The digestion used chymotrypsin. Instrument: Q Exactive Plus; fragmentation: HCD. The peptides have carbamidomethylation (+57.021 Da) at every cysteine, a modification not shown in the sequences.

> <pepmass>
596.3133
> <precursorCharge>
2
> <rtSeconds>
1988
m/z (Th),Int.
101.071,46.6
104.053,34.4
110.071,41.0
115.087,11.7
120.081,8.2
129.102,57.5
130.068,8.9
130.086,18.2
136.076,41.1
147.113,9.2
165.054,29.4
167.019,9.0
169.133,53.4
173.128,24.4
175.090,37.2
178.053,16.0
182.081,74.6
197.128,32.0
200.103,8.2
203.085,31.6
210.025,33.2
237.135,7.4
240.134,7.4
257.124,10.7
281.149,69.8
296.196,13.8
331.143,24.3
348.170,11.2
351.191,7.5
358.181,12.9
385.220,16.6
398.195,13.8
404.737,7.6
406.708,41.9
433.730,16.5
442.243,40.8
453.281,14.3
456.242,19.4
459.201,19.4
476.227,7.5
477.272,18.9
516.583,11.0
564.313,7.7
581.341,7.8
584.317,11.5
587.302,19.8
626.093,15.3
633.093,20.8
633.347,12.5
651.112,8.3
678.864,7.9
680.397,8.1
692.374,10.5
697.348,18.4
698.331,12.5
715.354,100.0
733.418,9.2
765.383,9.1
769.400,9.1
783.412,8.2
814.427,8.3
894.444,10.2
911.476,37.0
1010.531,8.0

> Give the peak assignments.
{"y1": 182.081, "y2": 281.149, "y4": 477.272, "y6": 733.418, "b2": 203.085, "b3": 331.143, "b4": 459.201, "b5": 587.302, "b6": 715.354, "b6++": 358.181, "b7++": 406.708, "b8": 911.476, "b8++": 456.242, "b6-H2O": 697.348, "b6-NH3": 698.331, "b7-NH3++": 398.195, "b8-NH3": 894.444, "a2": 175.090, "int. PV-CO": 169.133, "int. PV": 197.128, "int. AQ": 200.103, "int. QQ": 257.124, "int. PVV": 296.196, "int. QQK": 385.220, "int. KQPV": 453.281, "imm. Q": 101.071, "imm. M": 104.053, "imm. Y": 136.076}

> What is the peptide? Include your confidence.
MAQQKQPVVY
Conf.: 99%

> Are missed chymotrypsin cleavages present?
No site was missed.

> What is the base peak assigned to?
That's b6 at m/z 715.354, in other words the first 6 residues (MAQQKQ), charge 1+.